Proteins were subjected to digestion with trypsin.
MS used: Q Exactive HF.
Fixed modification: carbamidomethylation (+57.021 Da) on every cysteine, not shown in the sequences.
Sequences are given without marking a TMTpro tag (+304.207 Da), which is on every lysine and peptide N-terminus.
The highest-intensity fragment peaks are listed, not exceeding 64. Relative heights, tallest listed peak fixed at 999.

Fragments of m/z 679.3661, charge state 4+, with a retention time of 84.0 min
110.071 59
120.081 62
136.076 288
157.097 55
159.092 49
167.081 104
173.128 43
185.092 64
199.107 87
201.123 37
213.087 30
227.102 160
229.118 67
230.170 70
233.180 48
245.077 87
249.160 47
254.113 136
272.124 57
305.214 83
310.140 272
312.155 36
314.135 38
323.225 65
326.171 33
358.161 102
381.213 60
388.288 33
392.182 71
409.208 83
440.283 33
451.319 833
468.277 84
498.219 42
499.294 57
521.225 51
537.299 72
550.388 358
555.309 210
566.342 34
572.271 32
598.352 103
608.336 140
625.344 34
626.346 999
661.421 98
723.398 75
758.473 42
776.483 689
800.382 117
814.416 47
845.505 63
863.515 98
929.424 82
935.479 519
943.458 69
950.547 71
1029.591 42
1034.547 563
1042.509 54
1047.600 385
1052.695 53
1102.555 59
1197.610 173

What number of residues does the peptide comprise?
19 residues in total.

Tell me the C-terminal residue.
Lysine (K).

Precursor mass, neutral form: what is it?
M = (m/z − 1.00728) × 4 = 2713.435 Da.

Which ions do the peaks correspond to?
y1 +K	451.319
y2 +V	550.388
y4 +PE	776.483
y5 +S	863.515
y6 +S	950.547
y7 +P	1047.600
b1 +Y	468.277
b2 +S	555.309
b3 +A	626.346
b4 +P	723.398
b6 +PD	935.479
b7 +V	1034.547
b8 +Y	1197.610
y3-H2O	661.421
y4-H2O	758.473
y5-H2O	845.505
y7-H2O	1029.591
b2-H2O	537.299
b3-H2O	608.336
a1	440.283
a3	598.352
int(PS-CO)	157.097
int(PS-H2O)	167.081
int(PS)	185.092
int(PE-CO)	199.107
int(LD-CO)	201.123
int(PD)	213.087
int(PE)	227.102
int(LD)	229.118
int(DE)	245.077
int(PSS-H2O)	254.113
int(PSS)	272.124
int(PPD)	310.140
int(PDV)	312.155
int(SPE)	314.135
int(PEV)	326.171
int(LDE)	358.161
int(YLD)	392.182
int(PPDV)	409.208
int(PSSPE)	498.219
int(YLDE)	521.225
int(PPDVY)	572.271
immonium Y	136.076
intact tag	305.214

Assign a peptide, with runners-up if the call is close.
YSAPPDVYLDEIPSSPEVK
Match probability: 99%

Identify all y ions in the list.
y1, y2, y4, y5, y6 and y7.